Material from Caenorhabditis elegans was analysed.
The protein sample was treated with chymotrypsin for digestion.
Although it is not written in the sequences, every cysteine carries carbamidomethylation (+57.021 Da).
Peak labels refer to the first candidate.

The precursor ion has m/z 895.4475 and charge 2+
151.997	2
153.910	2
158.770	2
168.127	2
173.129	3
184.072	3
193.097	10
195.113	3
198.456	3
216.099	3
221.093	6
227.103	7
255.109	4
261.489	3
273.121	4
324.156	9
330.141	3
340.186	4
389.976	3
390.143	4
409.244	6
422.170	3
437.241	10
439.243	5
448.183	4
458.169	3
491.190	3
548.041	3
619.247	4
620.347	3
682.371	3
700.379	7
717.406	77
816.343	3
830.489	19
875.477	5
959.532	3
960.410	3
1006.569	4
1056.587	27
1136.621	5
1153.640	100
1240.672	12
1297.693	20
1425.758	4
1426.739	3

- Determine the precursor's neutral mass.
  First m/z − 1.00728, then × 2: 1788.880 Da.

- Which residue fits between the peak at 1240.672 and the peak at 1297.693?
  The distance between the peaks is 57.021, which fits the residue mass of glycine (G), 57.021.

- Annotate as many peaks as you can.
  1153.640 = y11 | 717.406 = y7 | 1056.587 = y10 | 1297.693 = y13 | 830.489 = y8 | 1240.672 = y12 | 193.097 = a2 | 437.241 = int PPEI | 324.156 = int PPE | 227.103 = int PE | 700.379 = y7-NH3 | 221.093 = b2 | 1136.621 = y11-NH3 | 439.243 = int PGGAR | 619.247 = b7-H2O | 273.121 = int GSQ | 1425.758 = y14 | 255.109 = int GSQ-H2O | 340.186 = int PEI | 620.347 = y6 | 195.113 = int PP | 960.410 = b10 | 959.532 = y9 | 330.141 = int GSQG | 216.099 = int SQ

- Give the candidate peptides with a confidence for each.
  GYGSQGSPPEIPGGARLF, probability 99%

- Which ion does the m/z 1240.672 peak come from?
  m/z 1240.672 is identified as y12, representing the last 12 residues (SPPEIPGGARLF), charge 1+.